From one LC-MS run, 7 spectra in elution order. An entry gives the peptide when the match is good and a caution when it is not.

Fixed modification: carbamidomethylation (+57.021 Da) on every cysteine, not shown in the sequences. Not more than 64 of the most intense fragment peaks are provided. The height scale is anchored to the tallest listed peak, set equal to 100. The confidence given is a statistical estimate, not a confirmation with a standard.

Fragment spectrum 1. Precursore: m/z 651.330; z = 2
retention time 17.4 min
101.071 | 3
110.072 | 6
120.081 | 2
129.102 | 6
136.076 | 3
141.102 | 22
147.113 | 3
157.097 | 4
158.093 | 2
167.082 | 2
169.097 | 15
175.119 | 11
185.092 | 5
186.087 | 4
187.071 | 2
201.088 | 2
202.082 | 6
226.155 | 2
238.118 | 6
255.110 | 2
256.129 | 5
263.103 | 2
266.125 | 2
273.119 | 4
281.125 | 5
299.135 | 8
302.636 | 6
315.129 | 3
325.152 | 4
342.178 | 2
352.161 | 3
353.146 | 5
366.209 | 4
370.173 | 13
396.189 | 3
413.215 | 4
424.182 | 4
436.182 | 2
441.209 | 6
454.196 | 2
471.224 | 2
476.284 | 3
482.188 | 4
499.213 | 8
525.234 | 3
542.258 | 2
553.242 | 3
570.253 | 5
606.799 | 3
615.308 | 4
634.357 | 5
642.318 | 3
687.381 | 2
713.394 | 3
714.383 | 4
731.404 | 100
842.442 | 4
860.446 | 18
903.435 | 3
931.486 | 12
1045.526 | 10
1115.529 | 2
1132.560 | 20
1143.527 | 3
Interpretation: APSNAEPGTSTLR via the M+1 peak
Match confidence: firm, 99%
Mods: none
Calculated mass: 1299.6419 Da
Bonds covered: 9 of 12
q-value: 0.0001
Observed mass: 1300.645 Da (M+1 peak)
Residues the ladder does not order: G8-T9, S10-L12
What each peak is: 141.102 is a2, 157.097 is int(PS-CO), 158.093 is y1-NH3, 167.082 is int(PS-H2O), 169.097 is b2, 175.119 is y1, 185.092 is int(PS), 186.087 is int(NA), 201.088 is int(AE), 202.082 is int(SN), 238.118 is b3-H2O, 255.110 is int(SNA-H2O), 256.129 is b3, 273.119 is int(SNA), 281.125 is int(PSN-H2O), 299.135 is int(PSN), 315.129 is int(NAE), 342.178 is a4, 352.161 is b4-H2O, 353.146 is b4-NH3, 366.209 is y7++, 370.173 is b4, 413.215 is a5, 424.182 is b5-NH3, 441.209 is b5, 476.284 is y4, 499.213 is int(PSNAE), 542.258 is a6, 570.253 is b6, 606.799 is y12-NH3++, 615.308 is y12++, 634.357 is y6, 642.318 is precursor-NH3++, 713.394 is y7-H2O, 714.383 is y7-NH3, 731.404 is y7, 842.442 is y8-H2O, 860.446 is y8, 931.486 is y9, 1045.526 is y10, 1115.529 is y11-NH3, 1132.560 is y11

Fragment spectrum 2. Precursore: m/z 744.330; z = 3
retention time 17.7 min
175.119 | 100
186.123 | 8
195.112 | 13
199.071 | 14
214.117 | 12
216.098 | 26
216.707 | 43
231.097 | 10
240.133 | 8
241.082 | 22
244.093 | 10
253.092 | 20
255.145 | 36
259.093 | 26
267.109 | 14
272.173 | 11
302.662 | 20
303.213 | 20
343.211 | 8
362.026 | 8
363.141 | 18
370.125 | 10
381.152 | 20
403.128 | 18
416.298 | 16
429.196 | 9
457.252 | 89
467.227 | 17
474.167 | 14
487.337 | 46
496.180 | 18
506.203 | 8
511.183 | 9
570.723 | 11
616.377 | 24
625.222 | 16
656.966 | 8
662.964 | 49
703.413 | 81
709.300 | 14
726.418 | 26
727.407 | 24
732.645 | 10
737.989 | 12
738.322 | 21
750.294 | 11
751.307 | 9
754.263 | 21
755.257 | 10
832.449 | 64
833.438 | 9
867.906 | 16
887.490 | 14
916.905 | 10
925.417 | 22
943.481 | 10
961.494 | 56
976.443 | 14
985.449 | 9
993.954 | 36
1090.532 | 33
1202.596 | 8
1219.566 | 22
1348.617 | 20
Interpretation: NEHDEEKEEEEESEAIKR via the M+1 peak
Match confidence: firm, 99%
Mods: none
Calculated mass: 2228.9669 Da
Bonds covered: 16 of 17
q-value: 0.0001
Observed mass: 2229.968 Da (M+1 peak)
Residues the ladder does not order: N1-E2
What each peak is: 175.119 is y1, 216.098 is a2, 231.097 is int(EE-CO), 241.082 is int(EE-H2O), 244.093 is b2, 253.092 is int(HD), 259.093 is int(EE), 267.109 is int(EH), 303.213 is y2, 363.141 is b3-H2O, 381.152 is b3, 416.298 is y3, 487.337 is y4, 496.180 is b4, 506.203 is b8++, 570.723 is b9++, 616.377 is y5, 625.222 is b5, 662.964 is y16+++, 703.413 is y6, 737.989 is precursor-H2O+++, 738.322 is precursor-NH3+++, 754.263 is b6, 832.449 is y7, 867.906 is y14++, 916.905 is y15-NH3++, 925.417 is y15++, 943.481 is y8-H2O, 961.494 is y8, 993.954 is y16++, 1090.532 is y9, 1219.566 is y10, 1348.617 is y11

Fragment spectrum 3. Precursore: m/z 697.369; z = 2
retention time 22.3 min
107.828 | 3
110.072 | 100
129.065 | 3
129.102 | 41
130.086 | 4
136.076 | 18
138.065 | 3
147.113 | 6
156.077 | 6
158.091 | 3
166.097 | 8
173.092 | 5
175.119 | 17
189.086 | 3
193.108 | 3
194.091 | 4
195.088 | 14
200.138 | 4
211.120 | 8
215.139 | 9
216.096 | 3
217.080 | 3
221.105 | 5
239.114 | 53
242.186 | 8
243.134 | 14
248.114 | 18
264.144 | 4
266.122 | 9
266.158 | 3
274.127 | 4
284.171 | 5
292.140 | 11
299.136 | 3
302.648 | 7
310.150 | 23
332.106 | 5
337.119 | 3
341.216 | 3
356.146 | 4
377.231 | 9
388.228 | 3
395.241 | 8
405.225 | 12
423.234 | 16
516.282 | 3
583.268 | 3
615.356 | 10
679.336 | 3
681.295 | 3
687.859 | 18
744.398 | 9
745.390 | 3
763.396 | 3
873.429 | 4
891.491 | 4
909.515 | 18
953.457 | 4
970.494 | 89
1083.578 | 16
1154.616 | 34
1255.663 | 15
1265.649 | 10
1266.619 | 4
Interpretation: HTALPEEVQAAAR via the M+1 peak
Match confidence: firm, 99%
Mods: none
Calculated mass: 1391.7157 Da
Bonds covered: 8 of 12
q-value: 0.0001
Observed mass: 1392.723 Da (M+1 peak)
Residues the ladder does not order: P5-E6, V8-Q9
What each peak is: 110.072 is Imm-H, 158.091 is y1-NH3, 173.092 is int(TA), 175.119 is y1, 211.120 is a2, 221.105 is b2-H2O, 239.114 is b2, 292.140 is b3-H2O, 310.150 is b3, 356.146 is int(PEE), 388.228 is y4, 395.241 is a4, 405.225 is b4-H2O, 423.234 is b4, 583.268 is int(PEEVQ), 615.356 is y6, 687.859 is precursor-H2O++, 744.398 is y7, 970.494 is y9, 1083.578 is y10, 1154.616 is y11, 1255.663 is y12

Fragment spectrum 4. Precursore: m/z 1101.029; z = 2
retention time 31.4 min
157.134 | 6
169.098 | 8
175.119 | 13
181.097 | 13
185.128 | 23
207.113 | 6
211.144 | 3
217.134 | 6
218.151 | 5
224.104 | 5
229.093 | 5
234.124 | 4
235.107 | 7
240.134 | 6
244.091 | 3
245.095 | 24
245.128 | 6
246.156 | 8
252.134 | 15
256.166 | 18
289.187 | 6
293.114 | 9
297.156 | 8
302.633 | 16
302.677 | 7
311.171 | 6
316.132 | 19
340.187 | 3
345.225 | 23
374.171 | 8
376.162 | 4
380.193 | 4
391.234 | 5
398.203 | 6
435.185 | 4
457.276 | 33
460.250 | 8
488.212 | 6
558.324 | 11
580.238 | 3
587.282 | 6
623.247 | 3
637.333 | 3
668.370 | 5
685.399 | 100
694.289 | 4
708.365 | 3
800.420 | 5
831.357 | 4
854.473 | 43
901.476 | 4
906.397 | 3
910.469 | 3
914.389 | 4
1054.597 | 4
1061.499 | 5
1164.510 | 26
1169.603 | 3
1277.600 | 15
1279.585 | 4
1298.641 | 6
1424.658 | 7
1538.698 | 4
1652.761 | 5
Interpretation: M[Oxidation]PAPFEN[Deamidated]VEDTVPAQTPAAAK
Match confidence: tentative, 45%
Could also be: M[Oxidation]PAPFENVEDTVPAQTPAAAK via the M+1 peak (tentative, 40%)
Deamidation and a 13C precursor both add about 1 Da.
Observed mass: 2200.043 Da
What each peak is for the leading candidate: 181.097 is b2-CH4SO, 218.151 is y2, 240.134 is int(PAA), 245.095 is b2, 252.134 is b3-CH4SO, 289.187 is y3, 297.156 is int(PAQ), 311.171 is int(PAAA), 316.132 is b3, 374.171 is int(PFE), 398.203 is int(PAQT), 457.276 is y5, 558.324 is y6, 668.370 is y7-H2O, 854.473 is y9, 1054.597 is y11

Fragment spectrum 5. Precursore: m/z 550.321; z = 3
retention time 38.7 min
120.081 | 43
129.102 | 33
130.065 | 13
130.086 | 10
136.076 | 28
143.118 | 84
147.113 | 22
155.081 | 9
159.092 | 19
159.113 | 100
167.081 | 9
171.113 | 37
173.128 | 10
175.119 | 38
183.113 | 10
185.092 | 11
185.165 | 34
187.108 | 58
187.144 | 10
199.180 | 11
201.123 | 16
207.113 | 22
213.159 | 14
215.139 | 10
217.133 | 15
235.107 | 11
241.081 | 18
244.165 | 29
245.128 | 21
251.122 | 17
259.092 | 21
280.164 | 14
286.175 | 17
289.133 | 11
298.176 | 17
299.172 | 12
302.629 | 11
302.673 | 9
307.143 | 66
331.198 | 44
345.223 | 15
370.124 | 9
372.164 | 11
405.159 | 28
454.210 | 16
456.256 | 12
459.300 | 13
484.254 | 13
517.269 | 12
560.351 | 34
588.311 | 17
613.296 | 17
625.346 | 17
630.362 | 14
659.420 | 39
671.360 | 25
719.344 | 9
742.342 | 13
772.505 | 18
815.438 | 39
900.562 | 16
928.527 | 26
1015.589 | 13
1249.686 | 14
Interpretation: SVVISFDQLVTGVKR via the M+1 peak
Match confidence: firm, 99%
Mods: none
Calculated mass: 1646.9356 Da
Bonds covered: 10 of 14
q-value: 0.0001
Observed mass: 1647.941 Da (M+1 peak)
Residues the ladder does not order: S1-V2, S5-F6, G12-K14
What each peak is: 120.081 is Imm-F, 159.113 is a2, 175.119 is y1, 187.108 is b2, 286.175 is b3, 459.300 is y4, 560.351 is y5, 625.346 is y11++, 659.420 is y6, 772.505 is y7, 900.562 is y8, 1015.589 is y9, 1249.686 is y11

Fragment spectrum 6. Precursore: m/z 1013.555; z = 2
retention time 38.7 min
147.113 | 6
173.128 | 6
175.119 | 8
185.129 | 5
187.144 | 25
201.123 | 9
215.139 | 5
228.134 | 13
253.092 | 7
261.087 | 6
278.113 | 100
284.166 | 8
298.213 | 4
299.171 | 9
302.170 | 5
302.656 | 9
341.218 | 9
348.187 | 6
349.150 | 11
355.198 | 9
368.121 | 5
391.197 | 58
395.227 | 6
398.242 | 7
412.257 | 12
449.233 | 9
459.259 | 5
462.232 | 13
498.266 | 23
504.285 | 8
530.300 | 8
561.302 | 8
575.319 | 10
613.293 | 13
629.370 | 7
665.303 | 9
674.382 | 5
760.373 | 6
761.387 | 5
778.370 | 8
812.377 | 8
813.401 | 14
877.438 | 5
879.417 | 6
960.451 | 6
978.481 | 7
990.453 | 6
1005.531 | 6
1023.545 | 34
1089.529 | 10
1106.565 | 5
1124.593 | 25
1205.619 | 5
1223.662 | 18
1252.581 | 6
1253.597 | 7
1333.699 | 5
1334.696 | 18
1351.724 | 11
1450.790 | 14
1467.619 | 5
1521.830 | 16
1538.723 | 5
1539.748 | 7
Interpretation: YNLIAVQVTPLSIDHDVK via the M+1 peak
Match confidence: firm, 99%
Mods: none
Calculated mass: 2024.0942 Da
Bonds covered: 11 of 17
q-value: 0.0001
Observed mass: 2025.095 Da (M+1 peak)
Residues the ladder does not order: Y1-N2, P10-I13, H15-V17
What each peak is: 147.113 is y1, 173.128 is int(VT-CO), 185.129 is int(IA), 201.123 is int(VT), 228.134 is int(NL), 253.092 is int(DH), 261.087 is b2-NH3, 278.113 is b2, 298.213 is int(LIA), 299.171 is int(AVQ), 341.218 is int(NLI), 368.121 is int(DHD), 391.197 is b3, 398.242 is int(AVQV), 412.257 is int(NLIA), 498.266 is y4, 504.285 is b4, 575.319 is b5, 613.293 is y5, 674.382 is b6, 1005.531 is y9-H2O, 1023.545 is y9, 1124.593 is y10, 1223.662 is y11, 1333.699 is y12-H2O, 1334.696 is y12-NH3, 1351.724 is y12, 1450.790 is y13, 1521.830 is y14

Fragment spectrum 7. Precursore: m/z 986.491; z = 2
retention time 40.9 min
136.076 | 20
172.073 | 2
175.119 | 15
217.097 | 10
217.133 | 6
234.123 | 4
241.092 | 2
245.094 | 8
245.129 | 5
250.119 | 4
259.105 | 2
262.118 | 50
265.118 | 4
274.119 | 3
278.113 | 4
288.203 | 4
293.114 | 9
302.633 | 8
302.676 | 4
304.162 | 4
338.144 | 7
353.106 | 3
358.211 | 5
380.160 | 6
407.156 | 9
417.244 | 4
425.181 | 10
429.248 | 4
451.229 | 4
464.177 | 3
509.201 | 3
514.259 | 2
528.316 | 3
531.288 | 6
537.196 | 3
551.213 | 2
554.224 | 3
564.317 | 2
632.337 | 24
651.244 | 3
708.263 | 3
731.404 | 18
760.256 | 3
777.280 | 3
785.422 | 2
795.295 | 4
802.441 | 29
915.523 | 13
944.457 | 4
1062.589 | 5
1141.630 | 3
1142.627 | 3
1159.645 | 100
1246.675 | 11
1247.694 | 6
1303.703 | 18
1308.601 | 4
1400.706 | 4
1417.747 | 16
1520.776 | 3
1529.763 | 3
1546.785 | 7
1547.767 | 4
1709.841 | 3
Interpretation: FNYENGSPFLAVTNLER via the M+1 peak
Match confidence: good, 90%
Mods: none
Calculated mass: 1969.9534 Da
Bonds covered: 15 of 16
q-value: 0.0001
Observed mass: 1970.967 Da (M+1 peak)
Residues the ladder does not order: F1-N2
What each peak is: 136.076 is Imm-Y, 172.073 is int(NG), 175.119 is y1, 217.133 is int(PF-CO), 234.123 is a2, 241.092 is int(NGS-H2O), 245.094 is b2-NH3, 245.129 is int(PF), 250.119 is int(NY-CO), 259.105 is int(NGS), 262.118 is b2, 265.118 is int(YE-CO), 278.113 is int(NY), 293.114 is int(YE), 304.162 is y2, 358.211 is int(PFL), 407.156 is int(NYE), 417.244 is y3, 425.181 is b3, 429.248 is int(PFLA), 464.177 is int(YENG), 514.259 is y4-NH3, 528.316 is int(PFLAV), 531.288 is y4, 537.196 is b4-NH3, 554.224 is b4, 632.337 is y5, 651.244 is b5-NH3, 708.263 is b6-NH3, 731.404 is y6, 785.422 is y7-NH3, 795.295 is b7-NH3, 802.441 is y7, 915.523 is y8, 1062.589 is y9, 1141.630 is y10-H2O, 1142.627 is y10-NH3, 1159.645 is y10, 1246.675 is y11, 1303.703 is y12, 1400.706 is y13-NH3, 1417.747 is y13, 1529.763 is y14-NH3, 1546.785 is y14, 1709.841 is y15

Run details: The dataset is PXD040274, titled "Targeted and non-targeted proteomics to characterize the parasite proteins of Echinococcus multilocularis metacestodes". Source species: Echinococcus multilocularis. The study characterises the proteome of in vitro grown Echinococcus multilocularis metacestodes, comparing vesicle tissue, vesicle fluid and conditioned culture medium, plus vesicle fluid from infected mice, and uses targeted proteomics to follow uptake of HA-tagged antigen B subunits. Conditions of this sample: material: metacestode vesicle tissue; method: nanoLC C18, Q Exactive, data-dependent label-free. Digested with trypsin. The fragmentation method was HCD.